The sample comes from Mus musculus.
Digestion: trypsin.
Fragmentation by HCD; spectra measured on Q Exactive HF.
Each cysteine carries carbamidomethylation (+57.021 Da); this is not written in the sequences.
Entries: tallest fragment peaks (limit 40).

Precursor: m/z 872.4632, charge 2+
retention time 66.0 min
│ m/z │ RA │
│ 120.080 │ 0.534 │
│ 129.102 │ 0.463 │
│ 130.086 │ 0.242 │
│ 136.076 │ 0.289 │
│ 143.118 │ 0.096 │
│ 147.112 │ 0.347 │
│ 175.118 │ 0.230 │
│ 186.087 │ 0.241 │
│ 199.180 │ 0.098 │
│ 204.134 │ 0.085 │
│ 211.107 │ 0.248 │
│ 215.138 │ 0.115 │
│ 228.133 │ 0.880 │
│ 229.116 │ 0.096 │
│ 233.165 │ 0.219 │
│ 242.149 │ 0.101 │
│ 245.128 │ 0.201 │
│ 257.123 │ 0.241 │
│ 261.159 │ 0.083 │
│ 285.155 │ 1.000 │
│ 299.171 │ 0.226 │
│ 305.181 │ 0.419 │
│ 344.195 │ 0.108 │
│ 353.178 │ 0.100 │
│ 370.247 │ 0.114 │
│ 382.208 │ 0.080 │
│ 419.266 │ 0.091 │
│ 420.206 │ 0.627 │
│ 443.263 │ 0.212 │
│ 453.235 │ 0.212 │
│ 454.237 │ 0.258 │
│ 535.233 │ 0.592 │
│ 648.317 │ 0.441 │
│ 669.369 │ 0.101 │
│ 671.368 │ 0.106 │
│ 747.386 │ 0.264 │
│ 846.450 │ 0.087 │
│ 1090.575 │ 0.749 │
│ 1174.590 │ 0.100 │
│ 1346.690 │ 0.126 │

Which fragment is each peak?
y(1) (147.112) | y(4) (420.206) | y(5) (535.233) | y(6) (648.317) | y(7) (747.386) | y(8) (846.450) | y(10) (1090.575) | y(13) (1346.690) | b(2) (228.133) | b(3) (285.155) | y(1)-H2O (129.102) | y(1)-NH3 (130.086) | b(2)-NH3 (211.107) | int. QG (186.087) | int. LN[Deamidated] (229.116) | int. GIA (242.149) | int. PF (245.128) | int. AGQ (257.123) | int. QGI (299.171) | int. PFV (344.195) | int. PFVV (443.263) | immonium F (120.080)

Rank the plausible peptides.
VQGIAGQPFVVLN[Deamidated]SGEK (0.99)

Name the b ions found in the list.
b2 and b3.

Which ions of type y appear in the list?
y1, y4, y5, y6, y7, y8, y10 and y13.

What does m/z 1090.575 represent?
m/z 1090.575 is y(10): the last 10 residues (PFVVLNSGEK), charge 1+.

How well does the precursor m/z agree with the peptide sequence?
By calculation the m/z is 872.4674, which means an error of -4.8 ppm.